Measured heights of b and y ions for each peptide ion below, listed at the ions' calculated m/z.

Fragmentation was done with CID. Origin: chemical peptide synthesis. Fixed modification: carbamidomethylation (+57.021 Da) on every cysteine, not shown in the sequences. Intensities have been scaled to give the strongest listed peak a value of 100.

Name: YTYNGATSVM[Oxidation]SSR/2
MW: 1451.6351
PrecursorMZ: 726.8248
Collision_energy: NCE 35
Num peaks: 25
262.1510 2 y2
265.1183 8 b2
341.6631 1 y6^2
349.1830 11 y3
392.1869 1 y7^2
428.1816 2 b3
456.2162 1 y9^2
496.2184 25 y4
542.2245 7 b4
595.2868 100 y5
599.2460 3 b5
670.2831 5 b6
682.3188 50 y6
771.3308 3 b7
783.3665 79 y7
854.4036 27 y8
858.3629 1 b8
911.4251 45 y9
957.4312 2 b9
1025.4680 23 y10
1104.4667 2 b10
1188.5314 10 y11
1191.4987 1 b11
1278.5306 1 b12
1289.5791 1 y12

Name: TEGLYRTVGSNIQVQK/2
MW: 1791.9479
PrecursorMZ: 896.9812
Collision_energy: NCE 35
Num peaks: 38
275.1714 6 y2
288.1190 1 b3
374.2398 15 y3
401.2031 2 b4
437.2431 2 y8^2
489.2562 1 b9^2
502.2984 10 y4
537.3011 3 y10^2
564.2664 1 b5
589.7936 6 b11^2
615.3517 7 y11^2
615.3824 7 y5
646.3357 12 b12^2
696.8834 7 y12^2
710.3650 15 b13^2
720.3675 15 b6
729.4254 10 y6
753.4254 3 y13^2
759.8992 16 b14^2
781.9361 100 y14^2
816.4574 11 y7
821.4152 14 b7
823.9285 7 b15^2
846.4574 6 y15^2
873.4789 26 y8
920.4836 37 b8
972.5472 7 y9
977.5051 13 b9
1064.5371 14 b10
1073.5950 14 y10
1178.5801 23 b11
1229.6960 5 y11
1291.6641 50 b12
1392.7594 7 y12
1419.7227 52 b13
1505.8435 1 y13
1518.7911 69 b14
1646.8496 18 b15

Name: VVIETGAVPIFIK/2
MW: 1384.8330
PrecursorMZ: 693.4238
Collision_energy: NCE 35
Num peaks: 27
199.1441 2 b2
260.1969 3 y2
312.2282 7 b3
394.2574 1 y7^2
407.2653 14 y3
441.2708 13 b4
473.2920 1 y9^2
520.3494 1 y4
537.8134 1 y10^2
542.3184 20 b5
594.3553 35 y11^2
599.3399 10 b6
617.4021 100 y5
643.8896 1 y12^2
670.3770 23 b7
716.4705 32 y6
769.4454 60 b8
787.5076 21 y7
844.5291 62 y8
866.4982 1 b9
945.5768 46 y9
979.5823 10 b10
1074.6194 27 y10
1126.6506 5 b11
1187.7035 19 y11
1239.7347 7 b12
1286.7719 1 y12

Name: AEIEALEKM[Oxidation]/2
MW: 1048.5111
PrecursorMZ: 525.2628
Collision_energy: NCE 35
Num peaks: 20
166.0532 37 y1
201.0870 42 b2
268.6411 1 y4^2
294.1482 38 y2
304.1596 1 y5^2
314.1711 31 b3
368.6809 1 y6^2
423.1908 59 y3
425.2230 94 y7^2
443.2137 36 b4
489.7443 4 y8^2
514.2507 30 b5
536.2748 54 y4
607.3120 86 y5
627.3348 51 b6
736.3546 86 y6
756.3774 77 b7
849.4387 83 y7
884.4724 100 b8
978.4812 1 y8

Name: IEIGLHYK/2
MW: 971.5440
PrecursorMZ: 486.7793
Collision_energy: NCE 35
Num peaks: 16
147.1128 1 y1
243.1339 38 b2
309.1739 1 y5^2
310.1761 7 y2
356.2180 5 b3
365.7159 10 y6^2
413.2395 2 b4
430.2372 4 y7^2
447.2350 5 y3
526.3235 1 b5
560.3191 3 y4
617.3406 33 y5
663.3824 8 b6
730.4246 100 y6
826.4457 3 b7
859.4672 11 y7

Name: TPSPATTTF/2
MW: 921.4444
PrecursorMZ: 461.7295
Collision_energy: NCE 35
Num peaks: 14
166.0863 42 y1
199.1077 1 b2
267.1339 16 y2
286.1397 2 b3
368.1816 24 y3
383.1925 1 b4
454.2296 20 b5
469.2293 12 y4
540.2664 1 y5
555.2773 33 b6
637.3192 4 y6
656.3250 18 b7
724.3512 1 y7
757.3727 100 b8

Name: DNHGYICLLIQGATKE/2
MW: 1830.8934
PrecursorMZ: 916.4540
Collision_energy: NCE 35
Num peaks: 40
276.1554 4 y2
367.1360 10 b3
377.2031 8 y3
424.1575 11 b4
430.2478 1 y8^2
448.2402 3 y4
487.2134 3 b8^2
505.2617 25 y5
587.2208 25 b5
600.2975 4 b10^2
623.3472 4 y11^2
633.3203 16 y6
664.3268 3 b11^2
692.8375 5 b12^2
700.3049 32 b6
704.8788 2 y12^2
728.3561 8 b13^2
733.3896 20 y13^2
746.4043 39 y7
778.8799 7 b14^2
801.9191 100 y14^2
842.9274 21 b15^2
858.9406 47 y15^2
859.4883 49 y8
860.3356 21 b7
972.5724 16 y9
973.4196 22 b8
1086.5037 52 b9
1132.6030 56 y10
1199.5878 51 b10
1245.6871 43 y11
1327.6464 30 b11
1384.6678 6 b12
1408.7505 18 y12
1455.7050 19 b13
1465.7720 45 y13
1556.7526 9 b14
1602.8308 1 y14
1684.8475 1 b15
1716.8738 1 y15

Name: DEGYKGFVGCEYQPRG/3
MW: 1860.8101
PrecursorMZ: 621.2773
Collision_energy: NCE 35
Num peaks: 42
229.1295 1 y4^2
232.1404 1 y2
245.0768 10 b2
297.1319 1 b5^2
302.0983 5 b3
310.6612 7 y5^2
329.1932 46 y3
375.1825 2 y6^2
399.1768 2 b7^2
448.7111 2 b8^2
455.1978 10 y7^2
457.2518 23 y4
465.1616 5 b4
477.2218 3 b9^2
483.7085 17 y8^2
533.2427 8 y9^2
557.2371 15 b10^2
593.2566 31 b5
606.7770 9 y10^2
620.3151 1 y5
635.2877 1 y11^2
650.2780 3 b6
699.3351 8 y12^2
703.2901 19 b12^2
749.3577 20 y6
767.3194 53 b13^2
780.8668 7 y13^2
797.3464 12 b7
809.3776 100 y14^2
815.8458 2 b14^2
873.8989 1 y15^2
893.8963 1 b15^2
896.4149 21 b8
909.3883 5 y7
953.4363 7 b9
966.4098 6 y8
1065.4781 1 y9
1113.4669 3 b10
1242.5095 4 b11
1269.5681 1 y11
1405.5729 2 b12
1533.6315 1 b13

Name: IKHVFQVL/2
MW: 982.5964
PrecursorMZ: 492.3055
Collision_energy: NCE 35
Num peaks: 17
231.1703 8 y2
242.1863 6 b2
313.1947 1 b5^2
359.2289 4 y3
371.7159 3 y6^2
377.2239 5 b6^2
379.2452 2 b3
426.7581 100 b7^2
435.7634 3 y7^2
478.3136 21 b4
506.2973 7 y4
605.3657 1 y5
625.3820 9 b5
742.4246 16 y6
753.4406 17 b6
852.5090 6 b7
870.5196 2 y7

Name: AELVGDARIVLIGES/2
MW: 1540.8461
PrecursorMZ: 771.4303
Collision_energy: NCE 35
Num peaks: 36
235.0925 1 y2
292.1139 13 y3
314.1711 5 b3
405.1980 18 y4
413.2395 12 b4
463.2587 2 b9^2
470.2609 2 b5
479.2900 1 y9^2
512.7929 11 b10^2
518.2820 35 y5
536.8035 1 y10^2
565.3142 1 y11^2
569.3350 58 b11^2
585.2878 4 b6
614.8484 3 y12^2
617.3505 12 y6
625.8770 54 b12^2
654.3877 16 b13^2
656.3250 4 b7
671.3904 4 y13^2
718.9090 81 b14^2
730.4345 5 y7
735.9117 7 y14^2
812.4261 6 b8
886.5356 4 y8
925.5101 15 b9
957.5728 6 y9
1024.5786 76 b10
1072.5997 2 y10
1129.6212 14 y11
1137.6626 64 b11
1228.6896 3 y12
1250.7467 100 b12
1307.7682 11 b13
1341.7737 1 y13
1436.8108 1 b14

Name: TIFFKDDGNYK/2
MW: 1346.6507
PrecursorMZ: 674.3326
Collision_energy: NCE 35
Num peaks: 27
215.1390 5 b2
310.1761 3 y2
319.1891 1 b5^2
356.1508 1 y6^2
362.2074 7 b3
420.1983 4 y7^2
424.2191 1 y3
434.2160 1 b7^2
481.2405 17 y4
493.7325 4 y8^2
509.2758 3 b4
519.7482 1 b9^2
567.2667 100 y9^2
596.2675 15 y5
601.2798 2 b10^2
623.8088 3 y10^2
637.3708 3 b5
711.2944 27 y6
752.3978 9 b6
839.3893 19 y7
867.4247 11 b7
924.4462 1 b8
986.4578 22 y8
1038.4891 2 b9
1133.5262 25 y9
1201.5524 3 b10
1246.6102 1 y10

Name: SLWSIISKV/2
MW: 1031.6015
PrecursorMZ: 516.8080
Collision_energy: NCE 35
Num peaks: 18
201.1234 13 b2
223.6523 1 y4^2
246.1812 4 y2
280.1943 1 y5^2
333.2133 8 y3
387.2027 10 b3
416.7500 19 y7^2
446.2973 14 y4
458.2686 100 b8^2
473.2920 2 y8^2
474.2347 5 b4
559.3813 5 y5
587.3188 20 b5
646.4134 16 y6
700.4028 28 b6
787.4349 13 b7
832.4927 33 y7
915.5298 42 b8